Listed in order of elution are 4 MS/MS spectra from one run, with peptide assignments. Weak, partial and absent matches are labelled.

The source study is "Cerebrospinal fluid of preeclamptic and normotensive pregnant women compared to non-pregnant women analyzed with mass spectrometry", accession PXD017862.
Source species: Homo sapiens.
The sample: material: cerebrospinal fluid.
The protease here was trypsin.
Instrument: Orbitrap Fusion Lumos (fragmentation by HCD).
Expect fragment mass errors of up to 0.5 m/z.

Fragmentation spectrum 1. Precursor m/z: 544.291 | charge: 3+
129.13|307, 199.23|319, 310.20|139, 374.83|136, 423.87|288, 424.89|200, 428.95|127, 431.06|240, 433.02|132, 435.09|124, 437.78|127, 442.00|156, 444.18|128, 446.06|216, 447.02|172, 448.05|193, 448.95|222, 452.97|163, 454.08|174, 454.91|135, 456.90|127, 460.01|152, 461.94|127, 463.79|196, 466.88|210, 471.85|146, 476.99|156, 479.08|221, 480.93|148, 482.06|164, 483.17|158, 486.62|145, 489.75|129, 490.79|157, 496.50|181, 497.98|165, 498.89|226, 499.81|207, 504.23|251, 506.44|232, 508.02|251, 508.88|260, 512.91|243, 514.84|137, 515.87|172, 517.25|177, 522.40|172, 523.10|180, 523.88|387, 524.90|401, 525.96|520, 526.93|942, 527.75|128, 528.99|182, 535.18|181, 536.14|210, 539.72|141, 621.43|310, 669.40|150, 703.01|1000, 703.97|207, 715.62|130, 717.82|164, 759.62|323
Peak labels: -
Candidate: not identified

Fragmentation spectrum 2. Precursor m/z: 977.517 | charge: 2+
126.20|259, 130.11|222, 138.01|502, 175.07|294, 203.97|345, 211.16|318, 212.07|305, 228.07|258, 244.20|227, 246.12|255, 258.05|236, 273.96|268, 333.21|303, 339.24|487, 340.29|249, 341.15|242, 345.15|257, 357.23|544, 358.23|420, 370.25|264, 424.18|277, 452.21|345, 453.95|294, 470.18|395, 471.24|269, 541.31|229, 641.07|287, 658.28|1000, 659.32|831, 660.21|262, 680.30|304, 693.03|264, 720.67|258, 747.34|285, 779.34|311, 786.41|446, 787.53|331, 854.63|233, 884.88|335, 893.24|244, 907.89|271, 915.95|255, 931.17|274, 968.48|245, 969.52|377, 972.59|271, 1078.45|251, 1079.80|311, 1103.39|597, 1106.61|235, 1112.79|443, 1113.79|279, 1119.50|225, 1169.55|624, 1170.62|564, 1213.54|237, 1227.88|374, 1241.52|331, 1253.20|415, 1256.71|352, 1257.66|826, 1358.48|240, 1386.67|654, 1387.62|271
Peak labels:
175.07 → y1
258.05 → b2
541.31 → b5
680.30 → b7-17
1078.45 → b11-18
1170.62 → y10
1257.66 → y11
Candidate: EKGPEGVSPSQAHLHKPR - medium, 65%

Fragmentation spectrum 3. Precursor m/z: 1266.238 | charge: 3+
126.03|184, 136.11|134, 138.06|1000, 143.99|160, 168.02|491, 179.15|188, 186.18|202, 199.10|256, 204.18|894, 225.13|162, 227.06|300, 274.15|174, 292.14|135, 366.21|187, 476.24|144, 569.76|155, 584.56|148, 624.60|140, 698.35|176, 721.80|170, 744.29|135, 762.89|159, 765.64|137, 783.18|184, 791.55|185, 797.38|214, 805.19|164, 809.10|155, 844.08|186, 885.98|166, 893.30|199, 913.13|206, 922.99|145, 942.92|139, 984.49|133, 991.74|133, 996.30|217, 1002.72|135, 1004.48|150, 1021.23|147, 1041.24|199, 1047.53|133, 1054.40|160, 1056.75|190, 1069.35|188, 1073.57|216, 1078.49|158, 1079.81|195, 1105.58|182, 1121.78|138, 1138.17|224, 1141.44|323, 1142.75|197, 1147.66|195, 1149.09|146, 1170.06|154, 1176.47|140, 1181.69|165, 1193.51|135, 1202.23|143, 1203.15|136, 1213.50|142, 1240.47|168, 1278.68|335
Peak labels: -
Candidate: no peptide assigned

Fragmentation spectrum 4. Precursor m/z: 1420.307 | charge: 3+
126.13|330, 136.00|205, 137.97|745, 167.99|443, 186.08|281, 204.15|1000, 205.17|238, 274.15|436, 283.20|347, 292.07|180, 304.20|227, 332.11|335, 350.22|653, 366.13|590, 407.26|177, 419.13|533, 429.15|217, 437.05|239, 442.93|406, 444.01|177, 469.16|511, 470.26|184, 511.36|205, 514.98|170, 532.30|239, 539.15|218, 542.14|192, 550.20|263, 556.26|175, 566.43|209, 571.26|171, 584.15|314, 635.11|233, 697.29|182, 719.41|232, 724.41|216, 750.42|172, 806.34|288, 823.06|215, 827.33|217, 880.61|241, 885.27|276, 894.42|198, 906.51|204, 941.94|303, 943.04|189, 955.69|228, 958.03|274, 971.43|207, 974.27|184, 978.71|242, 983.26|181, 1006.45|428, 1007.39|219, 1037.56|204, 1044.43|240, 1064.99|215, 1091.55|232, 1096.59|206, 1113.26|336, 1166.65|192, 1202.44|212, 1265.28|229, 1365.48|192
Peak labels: -
Candidate: none found